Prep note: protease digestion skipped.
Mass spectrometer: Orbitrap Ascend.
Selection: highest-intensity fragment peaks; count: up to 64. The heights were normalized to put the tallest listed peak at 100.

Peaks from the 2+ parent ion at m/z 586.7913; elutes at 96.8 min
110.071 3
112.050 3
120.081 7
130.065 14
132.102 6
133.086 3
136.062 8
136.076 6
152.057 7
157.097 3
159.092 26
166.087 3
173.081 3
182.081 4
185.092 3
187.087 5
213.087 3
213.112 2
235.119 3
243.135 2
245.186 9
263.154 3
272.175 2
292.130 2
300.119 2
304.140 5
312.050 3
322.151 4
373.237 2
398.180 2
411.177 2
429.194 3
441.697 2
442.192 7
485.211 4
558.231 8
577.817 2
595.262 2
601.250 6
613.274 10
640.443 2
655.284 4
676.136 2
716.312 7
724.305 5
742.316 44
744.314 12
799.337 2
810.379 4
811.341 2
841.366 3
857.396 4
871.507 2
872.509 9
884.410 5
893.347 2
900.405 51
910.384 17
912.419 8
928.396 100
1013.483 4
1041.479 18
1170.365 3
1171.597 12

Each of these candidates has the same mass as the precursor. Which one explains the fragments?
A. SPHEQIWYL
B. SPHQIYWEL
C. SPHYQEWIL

The answer is SPHYQEWIL, option C. b and y ions with a match: 4 for A, 5 for B and 9 for C.

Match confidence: 0.99
Peak assignments:
110.071 → imm. H
132.102 → y(1)
136.076 → imm. Y
157.097 → a(2)
159.092 → imm. W
185.092 → b(2)
235.119 → int(PH)
245.186 → y(2)
292.130 → int(YQ)
304.140 → b(3)-H2O
322.151 → b(3)
398.180 → int(PHY)
485.211 → b(4)
558.231 → int(HYQE)
595.262 → b(5)-H2O
613.274 → b(5)
655.284 → int(PHYQE)
724.305 → b(6)-H2O
742.316 → b(6)
841.366 → int(PHYQEW)
900.405 → a(7)
910.384 → b(7)-H2O
928.396 → b(7)
1013.483 → a(8)
1041.479 → b(8)